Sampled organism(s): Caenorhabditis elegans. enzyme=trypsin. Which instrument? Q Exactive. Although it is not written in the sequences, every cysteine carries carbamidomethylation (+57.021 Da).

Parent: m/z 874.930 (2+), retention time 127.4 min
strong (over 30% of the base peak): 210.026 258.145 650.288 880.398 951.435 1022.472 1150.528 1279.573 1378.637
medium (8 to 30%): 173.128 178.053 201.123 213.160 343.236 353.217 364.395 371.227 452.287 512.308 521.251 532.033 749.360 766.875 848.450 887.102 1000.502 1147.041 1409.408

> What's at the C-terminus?
Arginine [R].

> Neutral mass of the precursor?
The neutral mass is 1747.845 Da, from (m/z − 1.00728) × 2.

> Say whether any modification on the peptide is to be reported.
No, none.

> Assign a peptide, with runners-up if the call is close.
SIGLVEQAAMVESQMR [good]

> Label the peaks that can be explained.
a(2) = 173.128, b(2) = 201.123, LV internal = 213.160, b(3) = 258.145, b(4)-H2O = 353.217, b(4) = 371.227, b(5)-H2O = 452.287, y(4) = 521.251, y(5) = 650.288, y(6) = 749.360, y(7) = 880.398, y(8) = 951.435, b(10) = 1000.502, y(9) = 1022.472, y(10) = 1150.528, y(11) = 1279.573, y(12) = 1378.637